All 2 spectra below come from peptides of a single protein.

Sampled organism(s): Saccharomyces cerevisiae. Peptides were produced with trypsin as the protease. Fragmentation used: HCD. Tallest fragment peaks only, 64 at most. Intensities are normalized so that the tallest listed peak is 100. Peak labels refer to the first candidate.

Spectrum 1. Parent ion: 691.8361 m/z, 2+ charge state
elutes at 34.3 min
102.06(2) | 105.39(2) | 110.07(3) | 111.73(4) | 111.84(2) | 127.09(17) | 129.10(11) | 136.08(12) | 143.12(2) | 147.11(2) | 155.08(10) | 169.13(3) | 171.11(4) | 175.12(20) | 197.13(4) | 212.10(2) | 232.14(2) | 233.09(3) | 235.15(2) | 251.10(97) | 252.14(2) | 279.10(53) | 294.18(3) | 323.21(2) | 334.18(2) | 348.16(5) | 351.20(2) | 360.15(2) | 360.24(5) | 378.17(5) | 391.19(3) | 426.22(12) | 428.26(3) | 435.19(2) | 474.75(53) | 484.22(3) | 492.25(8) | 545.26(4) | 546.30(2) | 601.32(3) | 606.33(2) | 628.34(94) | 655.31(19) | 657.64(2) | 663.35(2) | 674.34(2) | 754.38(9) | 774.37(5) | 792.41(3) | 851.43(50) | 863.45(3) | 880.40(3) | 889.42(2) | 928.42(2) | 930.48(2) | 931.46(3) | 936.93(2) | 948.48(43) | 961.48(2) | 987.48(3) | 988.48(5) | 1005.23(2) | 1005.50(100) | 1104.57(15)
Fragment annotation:
mz,ion
175.12,y(1)
391.19,y(3)
492.25,y(4)
655.31,y(5)
754.38,y(6)
851.43,y(7)
426.22,y(7)++
948.48,y(8)
474.75,y(8)++
1005.50,y(9)
1104.57,y(10)
279.10,b(2)
378.17,b(3)
435.19,b(4)
930.48,y(8)-H2O
931.46,y(8)-NH3
987.48,y(9)-H2O
988.48,y(9)-NH3
360.15,b(3)-H2O
251.10,a(2)
127.09,int GP-CO
155.08,int GP
169.13,int PV-CO
197.13,int PV
252.14,int GPP
294.18,int PPV
351.20,int VGPP
136.08,immonium Y
Assignment: DYVGPPVYTTDR
Match confidence: 99%
Other candidates: nothing close

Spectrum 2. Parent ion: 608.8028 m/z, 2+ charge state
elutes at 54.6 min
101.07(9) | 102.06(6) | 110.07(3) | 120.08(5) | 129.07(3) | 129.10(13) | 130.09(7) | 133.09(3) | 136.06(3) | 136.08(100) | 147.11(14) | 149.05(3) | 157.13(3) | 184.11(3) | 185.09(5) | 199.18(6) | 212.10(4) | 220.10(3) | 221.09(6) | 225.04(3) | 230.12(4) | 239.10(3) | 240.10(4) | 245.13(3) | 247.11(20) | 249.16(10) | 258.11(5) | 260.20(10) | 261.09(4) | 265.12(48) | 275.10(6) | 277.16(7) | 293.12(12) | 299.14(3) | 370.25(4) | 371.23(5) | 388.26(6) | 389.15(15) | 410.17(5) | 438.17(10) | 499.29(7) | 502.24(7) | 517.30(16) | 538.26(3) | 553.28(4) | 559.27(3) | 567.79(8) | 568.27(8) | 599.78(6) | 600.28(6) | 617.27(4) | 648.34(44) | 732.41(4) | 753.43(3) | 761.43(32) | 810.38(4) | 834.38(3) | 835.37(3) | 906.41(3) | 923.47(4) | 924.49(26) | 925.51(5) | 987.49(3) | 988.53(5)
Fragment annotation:
mz,ion
147.11,y(1)
260.20,y(2)
388.26,y(3)
517.30,y(4)
648.34,y(5)
761.43,y(6)
924.49,y(7)
293.12,b(2)
129.10,y(1)-H2O
130.09,y(1)-NH3
370.25,y(3)-H2O
371.23,y(3)-NH3
499.29,y(4)-H2O
275.10,b(2)-H2O
438.17,b(3)-H2O
102.06,a(1)
265.12,a(2)
230.12,int EQ-CO
240.10,int EQ-H2O
245.13,int LM
249.16,int YL-CO
258.11,int EQ
261.09,int ME
277.16,int YL
389.15,int MEQ
502.24,int LMEQ
101.07,immonium Q
136.08,immonium Y
Assignment: EYYLMEQLK
Match confidence: 99%
Other candidates: nothing close

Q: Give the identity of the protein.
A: Lon protease homolog, mitochondrial (PIM1, P36775).

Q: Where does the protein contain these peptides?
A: EYYLMEQLK (503-511), DYVGPPVYTTDR (908-919).

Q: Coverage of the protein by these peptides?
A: They cover 2% of the protein, 21 of its 1133 residues.